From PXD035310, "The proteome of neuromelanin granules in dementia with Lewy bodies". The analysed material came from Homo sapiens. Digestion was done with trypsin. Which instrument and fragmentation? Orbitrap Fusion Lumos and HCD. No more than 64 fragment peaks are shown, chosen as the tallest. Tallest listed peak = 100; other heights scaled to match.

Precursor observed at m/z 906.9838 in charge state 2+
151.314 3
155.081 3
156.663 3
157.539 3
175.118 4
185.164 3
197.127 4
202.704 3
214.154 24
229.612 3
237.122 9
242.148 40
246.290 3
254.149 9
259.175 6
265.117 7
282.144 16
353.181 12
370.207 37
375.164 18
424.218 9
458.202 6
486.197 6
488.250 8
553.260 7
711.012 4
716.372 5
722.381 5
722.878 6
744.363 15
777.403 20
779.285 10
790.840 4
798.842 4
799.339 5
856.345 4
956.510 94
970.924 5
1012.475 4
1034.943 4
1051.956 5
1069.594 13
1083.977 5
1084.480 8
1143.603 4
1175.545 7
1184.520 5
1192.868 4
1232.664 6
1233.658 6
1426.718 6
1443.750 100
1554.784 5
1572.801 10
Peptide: (+57.02)-IAQPNYIPTQQDVLR - fair
Observed mass: 1811.953 Da
Peaks accounted for: 175.118 -> y1; 214.154 -> a2; 242.148 -> b2; 353.181 -> b3-17; 370.207 -> b3; 375.164 -> internal-PNY; 488.250 -> internal-PNYI; 716.372 -> a6; 722.381 -> y12^2; 722.878 -> y12^2 13C; 744.363 -> b6; 777.403 -> y13-18^2; 956.510 -> y8; 1069.594 -> y9; 1232.664 -> y10; 1233.658 -> y10 13C; 1426.718 -> y12-17; 1443.750 -> y12; 1554.784 -> y13-17